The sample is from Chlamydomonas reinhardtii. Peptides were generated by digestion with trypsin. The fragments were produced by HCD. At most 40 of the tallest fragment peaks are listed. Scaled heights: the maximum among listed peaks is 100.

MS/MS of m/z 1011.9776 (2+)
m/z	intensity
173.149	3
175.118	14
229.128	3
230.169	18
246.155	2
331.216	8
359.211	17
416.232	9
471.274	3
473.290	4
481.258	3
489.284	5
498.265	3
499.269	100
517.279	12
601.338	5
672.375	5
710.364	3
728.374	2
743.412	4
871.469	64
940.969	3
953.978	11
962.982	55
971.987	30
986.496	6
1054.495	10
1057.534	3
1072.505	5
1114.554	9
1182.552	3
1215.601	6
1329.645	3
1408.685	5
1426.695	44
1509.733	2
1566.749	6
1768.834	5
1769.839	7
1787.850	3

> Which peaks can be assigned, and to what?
{"y1+ +R": 175.118, "y2+ +A": 246.155, "y7+": 601.338, "y8+ +A": 672.375, "y9+ +A": 743.412, "y11+ +GA": 871.469, "y12+ +D": 986.496, "y13+ +A": 1057.534, "y14+ +G": 1114.554, "y15+ +T": 1215.601, "y16+ +N": 1329.645, "y17+ +P": 1426.695, "b1+ +(tmt)-E": 359.211, "b2+ +G": 416.232, "y2-NH3+": 229.128, "y17-H2O+": 1408.685, "y18-H3PO4+": 1509.733, "b3-H3PO4+": 499.269, "b5-H3PO4+": 710.364, "b9-H3PO4+": 1054.495, "b11-H3PO4+": 1182.552, "a1+": 331.216, "precursor-H3PO4++": 962.982, "intact tag": 230.169}

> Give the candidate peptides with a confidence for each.
* (tmt)-EGT(ph)PNTGADGAAAGGGALAR: 0.90
* (tmt)-EGTPNT(ph)GADGAAAGGGALAR: 0.10
Positional isomers that this scan does not fully resolve.

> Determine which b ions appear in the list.
b1 and b2.

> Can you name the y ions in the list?
y1, y2, y7, y8, y9, y11, y12, y13, y14, y15, y16 and y17.